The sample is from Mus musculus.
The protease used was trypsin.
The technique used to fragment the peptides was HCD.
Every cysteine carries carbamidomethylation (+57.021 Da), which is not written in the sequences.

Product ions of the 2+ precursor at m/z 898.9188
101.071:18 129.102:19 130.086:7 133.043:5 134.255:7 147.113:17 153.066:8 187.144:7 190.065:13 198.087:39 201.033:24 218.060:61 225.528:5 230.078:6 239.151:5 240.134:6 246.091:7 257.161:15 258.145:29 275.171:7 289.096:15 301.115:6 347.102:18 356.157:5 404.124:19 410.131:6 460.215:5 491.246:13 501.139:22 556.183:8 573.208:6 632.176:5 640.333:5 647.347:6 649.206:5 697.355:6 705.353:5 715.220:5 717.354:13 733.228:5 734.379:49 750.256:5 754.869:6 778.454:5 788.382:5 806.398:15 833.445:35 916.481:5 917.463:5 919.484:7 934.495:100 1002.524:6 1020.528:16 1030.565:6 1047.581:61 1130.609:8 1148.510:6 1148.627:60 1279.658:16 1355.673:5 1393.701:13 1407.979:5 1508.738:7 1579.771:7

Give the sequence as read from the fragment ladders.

With a charge of 2+, the precursor at m/z 898.9188 amounts to 1795.823 Da as a neutral molecule.

Beginning at water plus a proton (19.018), read the y ions from the C-terminus:
y1 147.113: +128.095 = K
y2 275.171: +128.058 = Q
y4 491.246: +216.075 = a gap (could be D + T, or E + S, in either order)
y5 647.347: +156.101 = R
y6 734.379: +87.032 = S
y7 833.445: +99.066 = V
y8 934.495: +101.050 = T
y9 1047.581: +113.086 = L/I
y10 1148.627: +101.046 = T
y11 1279.658: +131.031 = M
y12 1393.701: +114.043 = N
y13 1508.738: +115.037 = D
y14 1579.771: +71.033 = A
Remaining mass between the last y ion and MH+: 217.06 = a gap (could be C(+57.02) + G, in either order)

Beginning at a proton (1.007), read the b ions from the N-terminus:
b2 218.060: +217.053 = a gap (could be C(+57.02) + G, in either order)
b3 289.096: +71.036 = A
b4 404.124: +115.028 = D
b6 649.206: +245.082 = a gap (could be M + N, in either order)
b7 750.256: +101.050 = T

Putting the steps together: [gap 217.053]ADNMTLTVSR[gap 216.075]QK. This is not a full sequence. Any L could be I.

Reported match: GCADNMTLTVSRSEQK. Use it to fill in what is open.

217.053 = GC[+57.0215] (calculated 217.052)
216.075 = SE (calculated 216.075)
Its calculated mass is 1795.819 Da, and the precursor gives 1795.823.

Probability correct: 99%
What each peak is: [(147.113, "y1"), (275.171, "y2"), (491.246, "y4"), (647.347, "y5"), (734.379, "y6"), (833.445, "y7"), (934.495, "y8"), (1047.581, "y9"), (1148.627, "y10"), (1279.658, "y11"), (640.333, "y11²⁺"), (1393.701, "y12"), (697.355, "y12²⁺"), (1508.738, "y13"), (754.869, "y13²⁺"), (1579.771, "y14"), (218.060, "b2"), (289.096, "b3"), (404.124, "b4"), (649.206, "b6"), (750.256, "b7"), (129.102, "y1-H2O"), (130.086, "y1-NH3"), (257.161, "y2-H2O"), (258.145, "y2-NH3"), (717.354, "y6-NH3"), (916.481, "y8-H2O"), (917.463, "y8-NH3"), (1130.609, "y10-H2O"), (501.139, "b5-NH3"), (632.176, "b6-NH3"), (733.228, "b7-NH3"), (190.065, "a2"), (230.078, "internal DN"), (246.091, "internal NM"), (301.115, "internal ADN"), (347.102, "internal CAD"), (460.215, "internal SRSE"), (101.071, "imm Q"), (133.043, "imm C(cam)")]